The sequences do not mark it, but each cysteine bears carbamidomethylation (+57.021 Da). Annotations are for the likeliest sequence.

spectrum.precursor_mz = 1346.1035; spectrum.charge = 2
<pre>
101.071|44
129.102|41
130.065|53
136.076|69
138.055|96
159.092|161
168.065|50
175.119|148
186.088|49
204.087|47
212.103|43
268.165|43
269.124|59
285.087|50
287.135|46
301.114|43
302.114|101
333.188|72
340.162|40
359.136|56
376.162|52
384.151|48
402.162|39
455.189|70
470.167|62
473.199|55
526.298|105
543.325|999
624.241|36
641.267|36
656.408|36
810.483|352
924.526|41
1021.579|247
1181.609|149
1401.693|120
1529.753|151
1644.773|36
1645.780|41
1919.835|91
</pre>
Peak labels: 101.07 (imm Q), 136.08 (imm Y), 159.09 (imm W), 175.12 (y1), 186.09 (int. GQ), 212.10 (int. PN), 268.17 (int. PGI), 269.12 (int. NPG), 287.14 (int. GQT), 301.11 (int. DGQ), 302.11 (b2), 333.19 (y3), 359.14 (b3), 402.16 (int. DGQT), 470.17 (b4-NH3), 526.30 (y5-NH3), 543.33 (y5), 641.27 (b6-H2O), 656.41 (y6), 810.48 (y8), 924.53 (y9), 1021.58 (y10), 1181.61 (y11), 1401.69 (y13), 1529.75 (y15), 1644.77 (y16), 1645.78 (y16 M+1), 1919.84 (y18)
Likeliest peptide: WDGQTAICDDGAGYCPNPGIPLGTR, probability 99%
PTMs: only the fixed ones
Theoretical neutral mass: 2690.1853 Da
Intensity explained: 84%
Cleavages seen: 14 of 24
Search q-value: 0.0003
Source protein: Complement factor B (CFB, A0A3Q2IDD2)
Protein's organism: Equus caballus
Measured neutral mass: 2690.192 Da
Order not shown by the fragments: W1-D2, Q4-I7, C8-D9, G11-A12, G13-Y14, P18-G19, P21-L22, G23-T24

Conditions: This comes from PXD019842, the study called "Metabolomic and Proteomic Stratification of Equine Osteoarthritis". Sample organism: Equus caballus. Conditions of this sample: material: synovial fluid; extract: native (no depletion). The digestion used trypsin. Acquired on Q Exactive.